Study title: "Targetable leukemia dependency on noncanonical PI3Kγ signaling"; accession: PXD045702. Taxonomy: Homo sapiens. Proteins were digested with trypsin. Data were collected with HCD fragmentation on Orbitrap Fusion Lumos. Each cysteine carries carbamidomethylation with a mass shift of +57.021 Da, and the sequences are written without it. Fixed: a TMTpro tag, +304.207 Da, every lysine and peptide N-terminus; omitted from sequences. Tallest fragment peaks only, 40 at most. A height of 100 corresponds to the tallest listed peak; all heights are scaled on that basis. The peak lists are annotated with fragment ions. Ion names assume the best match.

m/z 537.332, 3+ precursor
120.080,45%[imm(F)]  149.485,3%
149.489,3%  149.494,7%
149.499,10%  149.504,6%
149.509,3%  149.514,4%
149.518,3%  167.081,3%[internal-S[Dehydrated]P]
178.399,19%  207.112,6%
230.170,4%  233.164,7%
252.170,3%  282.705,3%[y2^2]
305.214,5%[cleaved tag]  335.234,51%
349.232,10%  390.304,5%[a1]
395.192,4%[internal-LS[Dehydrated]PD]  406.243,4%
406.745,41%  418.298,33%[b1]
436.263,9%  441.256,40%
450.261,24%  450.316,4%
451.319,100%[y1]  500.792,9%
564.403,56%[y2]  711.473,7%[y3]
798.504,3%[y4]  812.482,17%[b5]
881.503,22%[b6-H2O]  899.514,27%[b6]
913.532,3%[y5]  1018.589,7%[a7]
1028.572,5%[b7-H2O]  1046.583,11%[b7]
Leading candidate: ILS[Dehydrated]PDSFIK - 85%
Modifications: dehydration on S3 | Monoisotopic mass: 1608.9736 Da | Matched intensity: 57% | Bonds covered: 6 of 8 | Measured neutral mass: 1608.974 Da